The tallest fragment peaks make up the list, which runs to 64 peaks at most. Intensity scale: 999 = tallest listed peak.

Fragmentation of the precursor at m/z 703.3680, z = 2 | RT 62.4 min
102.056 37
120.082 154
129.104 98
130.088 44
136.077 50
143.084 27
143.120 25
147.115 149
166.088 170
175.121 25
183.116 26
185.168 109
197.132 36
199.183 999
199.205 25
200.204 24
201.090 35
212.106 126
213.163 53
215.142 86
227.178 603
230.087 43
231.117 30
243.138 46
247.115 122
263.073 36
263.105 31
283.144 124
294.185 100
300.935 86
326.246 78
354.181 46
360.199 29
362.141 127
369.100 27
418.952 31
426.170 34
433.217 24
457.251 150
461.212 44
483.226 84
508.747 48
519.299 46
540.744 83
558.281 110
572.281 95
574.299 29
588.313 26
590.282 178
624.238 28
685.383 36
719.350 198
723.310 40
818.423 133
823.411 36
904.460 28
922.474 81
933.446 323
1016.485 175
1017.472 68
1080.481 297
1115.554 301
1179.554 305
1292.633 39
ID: IIVM[+15.9949]DVFDYFK
Conf.: very strong, 99%
Lower-ranked matches: none close
Precursor error: +15.3 ppm
Matched intensity: 77%
Precursor neutral mass: 1404.721 Da
Order not fixed by the main ion series: none
Fragment annotation:
102.056 37 unknown
120.082 154 imm(F)
129.104 98 y1-H2O
130.088 44 y1-NH3
136.077 50 imm(Y)
143.084 27 unknown
143.120 25 unknown
147.115 149 y1
166.088 170 unknown
175.121 25 unknown
183.116 26 unknown
185.168 109 int IV-CO
197.132 36 unknown
199.183 999 a2
199.205 25 unknown
200.204 24 unknown
201.090 35 unknown
212.106 126 unknown
213.163 53 int IV
215.142 86 unknown
227.178 603 b2
230.087 43 unknown
231.117 30 unknown
243.138 46 unknown
247.115 122 int VM[+15.9949]
263.073 36 int M[+15.9949]D
263.105 31 int FD
283.144 124 unknown
294.185 100 y2
300.935 86 unknown
326.246 78 b3
354.181 46 unknown
360.199 29 int IVM[+15.9949]
362.141 127 int VM[+15.9949]D
369.100 27 unknown
418.952 31 unknown
426.170 34 int FDY
433.217 24 unknown
457.251 150 y3
461.212 44 int VM[+15.9949]DV
483.226 84 unknown
508.747 48 y8-CH4SO^2
519.299 46 unknown
540.744 83 y8^2
558.281 110 y9-CH4SO^2
572.281 95 y4
574.299 29 unknown
588.313 26 b5
590.282 178 y9^2
624.238 28 unknown
685.383 36 unknown
719.350 198 y5
723.310 40 unknown
818.423 133 y6
823.411 36 unknown
904.460 28 unknown
922.474 81 unknown
933.446 323 y7
1016.485 175 y8-CH4SO
1017.472 68 unknown
1080.481 297 y8
1115.554 301 y9-CH4SO
1179.554 305 y9
1292.633 39 y10

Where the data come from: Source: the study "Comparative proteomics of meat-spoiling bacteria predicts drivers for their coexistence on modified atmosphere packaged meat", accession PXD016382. Sample conditions: material: bacterial cells; medium: meat simulation medium; time: exponential growth phase. Proteolytic enzyme: trypsin. Precursors were fragmented using HCD; instrument: Q Exactive HF-X.